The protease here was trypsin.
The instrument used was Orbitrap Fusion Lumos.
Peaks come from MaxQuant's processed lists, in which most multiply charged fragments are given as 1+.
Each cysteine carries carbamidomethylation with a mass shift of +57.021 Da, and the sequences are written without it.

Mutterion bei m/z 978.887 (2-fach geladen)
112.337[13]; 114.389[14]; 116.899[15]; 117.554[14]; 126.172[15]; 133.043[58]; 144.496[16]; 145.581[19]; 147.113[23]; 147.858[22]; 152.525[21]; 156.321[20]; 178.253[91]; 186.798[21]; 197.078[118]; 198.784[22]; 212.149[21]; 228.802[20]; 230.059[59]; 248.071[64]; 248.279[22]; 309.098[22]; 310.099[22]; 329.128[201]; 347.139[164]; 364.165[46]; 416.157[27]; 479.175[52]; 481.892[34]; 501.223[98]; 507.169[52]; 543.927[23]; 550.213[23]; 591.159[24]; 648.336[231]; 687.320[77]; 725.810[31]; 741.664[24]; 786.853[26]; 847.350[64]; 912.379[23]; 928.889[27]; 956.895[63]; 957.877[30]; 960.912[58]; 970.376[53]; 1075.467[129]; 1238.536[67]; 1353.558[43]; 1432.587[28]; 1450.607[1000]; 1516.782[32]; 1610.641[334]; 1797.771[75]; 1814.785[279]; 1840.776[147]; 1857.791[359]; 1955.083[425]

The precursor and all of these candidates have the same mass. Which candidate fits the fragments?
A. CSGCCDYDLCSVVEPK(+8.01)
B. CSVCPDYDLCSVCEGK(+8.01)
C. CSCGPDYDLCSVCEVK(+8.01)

Answer: B

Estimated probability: 99%
Ions assigned: {"a1+": 133.043, "y2+": 212.149, "b2-H2O+": 230.059, "b2+": 248.071, "b3-H2O+": 329.128, "b3+": 347.139, "a4+": 479.175, "y4+": 501.223, "b4+": 507.169, "y6+": 687.320, "y12++": 725.810, "y7+": 847.350, "precursor-NH3++": 970.376, "y9+": 1075.467, "y10+": 1238.536, "y11+": 1353.558, "y12-H2O+": 1432.587, "y12+": 1450.607, "y13+": 1610.641}